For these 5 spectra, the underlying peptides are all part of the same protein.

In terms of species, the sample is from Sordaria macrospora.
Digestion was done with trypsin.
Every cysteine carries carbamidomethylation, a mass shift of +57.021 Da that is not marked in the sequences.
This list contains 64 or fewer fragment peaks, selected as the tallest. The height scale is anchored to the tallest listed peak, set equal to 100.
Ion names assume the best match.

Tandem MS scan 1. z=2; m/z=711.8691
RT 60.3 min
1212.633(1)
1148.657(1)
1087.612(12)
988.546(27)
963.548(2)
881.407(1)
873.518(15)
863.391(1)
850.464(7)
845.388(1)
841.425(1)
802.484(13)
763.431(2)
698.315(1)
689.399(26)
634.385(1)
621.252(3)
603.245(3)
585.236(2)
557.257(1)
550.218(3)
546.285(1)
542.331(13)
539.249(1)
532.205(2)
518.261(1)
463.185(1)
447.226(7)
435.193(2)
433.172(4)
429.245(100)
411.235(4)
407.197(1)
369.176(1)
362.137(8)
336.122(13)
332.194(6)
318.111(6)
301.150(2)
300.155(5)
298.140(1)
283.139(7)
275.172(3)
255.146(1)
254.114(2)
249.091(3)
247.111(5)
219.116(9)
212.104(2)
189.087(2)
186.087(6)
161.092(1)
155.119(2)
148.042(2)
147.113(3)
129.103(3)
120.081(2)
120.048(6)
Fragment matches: y5 (429.245), y10 (988.546), y7 (689.399), y9 (873.518), y8 (802.484), y6 (542.331), b3 (336.122), y11 (1087.612), internal M(ox)V-28 (219.116), internal M(ox)VD (362.137), internal DAIF (447.226), internal PGGA (283.139), y4 (332.194), internal GGA (186.087), b3-18 (318.111), internal M(ox)V (247.111), internal DAI (300.155), internal M(ox)VDA (433.172), b6-18 (603.245), b5 (550.218), b6 (621.252), y1 (147.113), y3 (275.172), internal TM(ox) (249.091), y1-18 (129.103), F immonium (120.081), internal PGG (212.104), b2 (189.087), b5-18 (532.205), b4 (435.193), internal TM(ox)VD (463.185), a4 (407.197), b13-64 (1212.633), b8 (881.407), a2 (161.092), b6-64 (557.257), b8-18 (863.391)
Match: STM(ox)VDAIFIPGGAK
P(correct): 99%

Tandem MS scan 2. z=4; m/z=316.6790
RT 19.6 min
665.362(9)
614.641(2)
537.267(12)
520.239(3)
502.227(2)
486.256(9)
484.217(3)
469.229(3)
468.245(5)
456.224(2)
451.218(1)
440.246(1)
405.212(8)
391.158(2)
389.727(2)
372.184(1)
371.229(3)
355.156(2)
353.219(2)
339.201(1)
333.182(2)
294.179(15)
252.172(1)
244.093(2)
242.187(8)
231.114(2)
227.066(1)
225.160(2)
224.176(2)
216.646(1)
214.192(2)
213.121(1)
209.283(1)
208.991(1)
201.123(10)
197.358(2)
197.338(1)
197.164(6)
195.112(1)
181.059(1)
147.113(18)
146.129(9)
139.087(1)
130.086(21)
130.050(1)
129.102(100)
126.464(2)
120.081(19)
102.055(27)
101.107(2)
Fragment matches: y1-18 (129.102), E immonium (102.055), y1-17 (130.086), F immonium (120.081), y1 (147.113), y2 (294.179), y4 (537.267), b4 (486.256), y5 (665.362), y3-18 (405.212), b2 (242.187), b4-18 (468.245), b4-17 (469.229), b3 (371.229), y4-17 (520.239), a1 (101.107), internal NE (244.093), y6^2+ (389.727), b2-18 (224.176), b3-18 (353.219), a2 (214.192), b2-17 (225.160), y5^2+ (333.182)
Match: KIEDLKNEFK
P(correct): 99%

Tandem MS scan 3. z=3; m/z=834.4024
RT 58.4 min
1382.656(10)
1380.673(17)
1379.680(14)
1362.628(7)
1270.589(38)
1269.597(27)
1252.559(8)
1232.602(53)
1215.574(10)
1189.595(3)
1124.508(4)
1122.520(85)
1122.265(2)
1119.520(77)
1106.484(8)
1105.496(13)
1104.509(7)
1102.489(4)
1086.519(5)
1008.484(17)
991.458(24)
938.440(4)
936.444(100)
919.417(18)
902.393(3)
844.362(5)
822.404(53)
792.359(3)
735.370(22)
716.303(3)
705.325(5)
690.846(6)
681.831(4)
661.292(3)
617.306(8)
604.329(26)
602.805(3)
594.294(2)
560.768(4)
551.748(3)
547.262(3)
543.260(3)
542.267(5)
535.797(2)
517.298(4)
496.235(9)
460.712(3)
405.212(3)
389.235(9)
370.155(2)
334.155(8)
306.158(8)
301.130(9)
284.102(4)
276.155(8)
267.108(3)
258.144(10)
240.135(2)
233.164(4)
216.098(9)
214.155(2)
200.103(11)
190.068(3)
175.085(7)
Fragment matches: y8 (936.444), y9 (1122.520), b9 (1119.520), b10 (1232.602), y7 (822.404), y10 (1269.597), y5 (604.329), b8 (991.458), y6 (735.370), y8-17 (919.417), b11 M+1 (1380.673), b11 (1379.680), y9-17 (1105.496), internal QA (200.103), b10-17 (1215.574), y11 (1382.656), y2-18 (258.144), b8^2+ (496.235), internal HY (301.130), internal SQ (216.098), y3 (389.235), internal FW (334.155), y10-17 (1252.559), internal FW-28 (306.158), y2 (276.155), y9-18 (1104.509), b11-17 (1362.628), b5 (705.325), b4 (542.267), y4 (517.298), b9-17 (1102.489), b11-17^2+ (681.831), b9-17^2+ (551.748), b7^2+ (460.712), b3 (405.212), internal EH (267.108), b6 (792.359)
Match: FKEHYSQAQLFWNSMSQIEK
P(correct): 99%

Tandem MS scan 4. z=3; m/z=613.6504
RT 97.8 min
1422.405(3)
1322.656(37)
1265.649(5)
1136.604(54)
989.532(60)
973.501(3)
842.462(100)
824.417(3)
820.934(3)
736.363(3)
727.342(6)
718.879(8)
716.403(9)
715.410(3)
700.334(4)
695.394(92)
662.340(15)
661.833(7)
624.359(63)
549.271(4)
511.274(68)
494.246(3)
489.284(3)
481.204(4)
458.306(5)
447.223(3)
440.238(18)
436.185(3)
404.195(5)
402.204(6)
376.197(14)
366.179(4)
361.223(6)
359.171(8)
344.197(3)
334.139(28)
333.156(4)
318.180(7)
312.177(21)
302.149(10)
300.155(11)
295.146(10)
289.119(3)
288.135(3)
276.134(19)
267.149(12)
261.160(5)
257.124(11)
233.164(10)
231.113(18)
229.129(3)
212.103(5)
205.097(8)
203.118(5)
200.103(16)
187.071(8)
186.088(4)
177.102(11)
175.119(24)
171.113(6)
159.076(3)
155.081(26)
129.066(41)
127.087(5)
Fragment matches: y7 (842.462), y6 (695.394), y4 (511.274), y5 (624.359), y8 (989.532), y9 (1136.604), b2 (129.066), y11 (1322.656), internal GEF (334.139), y1 (175.119), y2 (312.177), internal AGF (276.134), y3 (440.238), b3 (200.103), a5 (376.197), internal FF-28 (267.149), internal LGE (300.155), b4 (257.124), internal GF-28 (177.102), internal FF (295.146), internal FL-28 (233.164), internal GF (205.097), internal GE (187.071), y11^2+ (661.833), internal GFL (318.180), internal LG (171.113), internal FL (261.160), y10 (1265.649), b5 (404.195), internal FFA (366.179), a4 (229.129), internal GE-28 (159.076), y4-17 (494.246), internal FLGE (447.223)
Match: GAAGFLGEFFFAIAQHR
P(correct): 99%

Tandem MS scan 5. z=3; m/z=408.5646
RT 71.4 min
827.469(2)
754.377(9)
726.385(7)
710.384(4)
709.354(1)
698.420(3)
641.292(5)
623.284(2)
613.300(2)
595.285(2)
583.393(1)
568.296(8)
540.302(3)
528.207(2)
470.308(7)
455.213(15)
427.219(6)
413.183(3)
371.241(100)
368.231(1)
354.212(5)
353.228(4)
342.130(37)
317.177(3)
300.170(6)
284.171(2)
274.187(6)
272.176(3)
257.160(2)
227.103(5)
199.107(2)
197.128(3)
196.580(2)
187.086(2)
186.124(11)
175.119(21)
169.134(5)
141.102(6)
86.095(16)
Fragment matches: y3 (371.241), internal PED (342.130), y1 (175.119), L/I immonium (86.095), internal PEDL (455.213), y3^2+ (186.124), b6 (754.377), y4 (470.308), a6 (726.385), y2 (274.187), b2 (300.170), internal VP-28 (169.134), y3-17 (354.212), b5 (641.292), internal PE (227.103), y3-18 (353.228), a2 (272.176), internal VP (197.128), y6 (698.420), internal WPE (413.183), b5-18 (623.284), internal PE-28 (199.107), y2-17 (257.160), internal WPED (528.207), y7 (827.469), a5 (613.300), y5 (583.393)
Match: IWPEDLVPVR
P(correct): 99%

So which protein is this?
Catalase (SMACR_04557, A0A8S8ZIV8).

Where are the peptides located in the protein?
KIEDLKNEFK (53-62), IWPEDLVPVR (352-361), FKEHYSQAQLFWNSMSQIEK (489-508), STMVDAIFIPGGAK (643-656), GAAGFLGEFFFAIAQHR (734-750).

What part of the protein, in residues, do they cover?
9% (71 of 765 residues).